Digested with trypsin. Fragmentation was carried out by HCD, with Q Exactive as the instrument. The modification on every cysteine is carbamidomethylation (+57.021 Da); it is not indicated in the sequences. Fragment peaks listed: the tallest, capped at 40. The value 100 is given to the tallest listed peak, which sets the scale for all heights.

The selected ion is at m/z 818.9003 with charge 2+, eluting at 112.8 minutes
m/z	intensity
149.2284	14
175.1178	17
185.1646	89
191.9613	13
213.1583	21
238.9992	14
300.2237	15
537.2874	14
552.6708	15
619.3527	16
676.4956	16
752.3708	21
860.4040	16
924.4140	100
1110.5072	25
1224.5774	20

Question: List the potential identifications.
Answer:
1. VIAENSVGDSQSQFR: confident, 99%

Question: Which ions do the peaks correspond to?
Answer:
175.1178: y1
185.1646: a2
213.1583: b2
537.2874: y4
752.3708: y6
924.4140: y8
1110.5072: y10
1224.5774: y11

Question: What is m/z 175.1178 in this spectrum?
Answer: Peak at m/z 175.1178, assigned y1: the last residue (R), charge 1+.

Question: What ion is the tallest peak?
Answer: The annotation at m/z 924.4140 is y8, which stands for the last 8 residues (GDSQSQFR), charge 1+.

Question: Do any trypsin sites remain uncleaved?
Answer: Missed cleavages: none.